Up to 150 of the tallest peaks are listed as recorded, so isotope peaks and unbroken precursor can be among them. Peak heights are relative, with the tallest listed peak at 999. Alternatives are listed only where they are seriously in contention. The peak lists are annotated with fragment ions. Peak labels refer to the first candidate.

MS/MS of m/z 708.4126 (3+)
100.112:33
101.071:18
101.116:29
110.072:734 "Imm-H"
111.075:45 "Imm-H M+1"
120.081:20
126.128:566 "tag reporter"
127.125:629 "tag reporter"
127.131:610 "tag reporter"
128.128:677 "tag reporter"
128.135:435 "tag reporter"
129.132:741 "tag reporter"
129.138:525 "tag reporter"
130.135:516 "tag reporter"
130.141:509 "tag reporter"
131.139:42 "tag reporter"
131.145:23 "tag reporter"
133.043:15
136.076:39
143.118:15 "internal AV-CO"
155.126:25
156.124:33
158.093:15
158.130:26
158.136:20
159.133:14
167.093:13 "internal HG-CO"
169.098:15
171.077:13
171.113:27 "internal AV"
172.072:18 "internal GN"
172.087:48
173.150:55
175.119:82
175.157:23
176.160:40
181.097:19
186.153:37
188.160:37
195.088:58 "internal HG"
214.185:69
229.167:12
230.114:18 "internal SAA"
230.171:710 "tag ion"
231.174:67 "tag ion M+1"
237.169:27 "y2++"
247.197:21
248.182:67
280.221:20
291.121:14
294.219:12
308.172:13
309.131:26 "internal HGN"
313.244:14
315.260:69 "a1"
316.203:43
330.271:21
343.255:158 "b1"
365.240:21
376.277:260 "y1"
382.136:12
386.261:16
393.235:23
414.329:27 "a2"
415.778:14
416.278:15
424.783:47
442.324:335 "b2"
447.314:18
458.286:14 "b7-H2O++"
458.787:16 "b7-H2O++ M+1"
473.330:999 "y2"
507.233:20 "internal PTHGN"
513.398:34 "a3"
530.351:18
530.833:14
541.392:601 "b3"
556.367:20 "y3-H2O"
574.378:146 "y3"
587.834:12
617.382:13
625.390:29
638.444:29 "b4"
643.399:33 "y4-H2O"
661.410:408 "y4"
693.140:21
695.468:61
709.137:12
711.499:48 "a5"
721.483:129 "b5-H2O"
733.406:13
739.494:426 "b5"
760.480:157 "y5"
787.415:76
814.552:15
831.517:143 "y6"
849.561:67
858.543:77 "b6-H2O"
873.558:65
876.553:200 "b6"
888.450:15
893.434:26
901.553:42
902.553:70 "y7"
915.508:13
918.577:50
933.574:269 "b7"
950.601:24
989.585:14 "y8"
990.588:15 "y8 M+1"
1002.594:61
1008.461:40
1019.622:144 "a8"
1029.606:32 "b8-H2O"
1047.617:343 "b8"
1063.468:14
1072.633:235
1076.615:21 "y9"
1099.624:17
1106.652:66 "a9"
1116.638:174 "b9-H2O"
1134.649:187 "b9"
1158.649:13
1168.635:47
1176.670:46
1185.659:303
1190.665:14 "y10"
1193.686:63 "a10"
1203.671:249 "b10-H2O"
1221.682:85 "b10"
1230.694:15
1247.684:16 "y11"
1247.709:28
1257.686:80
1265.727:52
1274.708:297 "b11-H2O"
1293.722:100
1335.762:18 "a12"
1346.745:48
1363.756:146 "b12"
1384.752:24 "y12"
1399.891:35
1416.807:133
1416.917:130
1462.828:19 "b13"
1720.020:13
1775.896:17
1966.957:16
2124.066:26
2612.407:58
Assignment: (tmt)-LVVPTHGNSSAAVSTPK(tmt) (secure)
Modifications: a TMT 6/10/11-plex tag on the N-terminus and a TMT 6/10/11-plex tag on K17 | Monoisotopic mass: 2122.2152 Da | Error: +0.4 ppm | Taxon: Homo sapiens | Observed mass: 2122.216 Da | Stretches of unproven order: none

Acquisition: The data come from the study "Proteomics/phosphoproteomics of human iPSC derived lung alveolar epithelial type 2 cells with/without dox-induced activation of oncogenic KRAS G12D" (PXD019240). Origin (species): Homo sapiens. Experimental condition: strain: iPSC line with NKX2-1 GFP and SFTPC tdTomato reporters; material: iPSC-derived alveolar epithelial type 2 cells; genotype: doxycycline-inducible KRAS G12D in AAVS1; extract: whole proteome; tmt mix: doxycycline vs vehicle. The protein sample was treated with trypsin for digestion. Spectrometer: Q Exactive HF-X. Peaks come from MaxQuant's processed lists, in which most multiply charged fragments are given as 1+.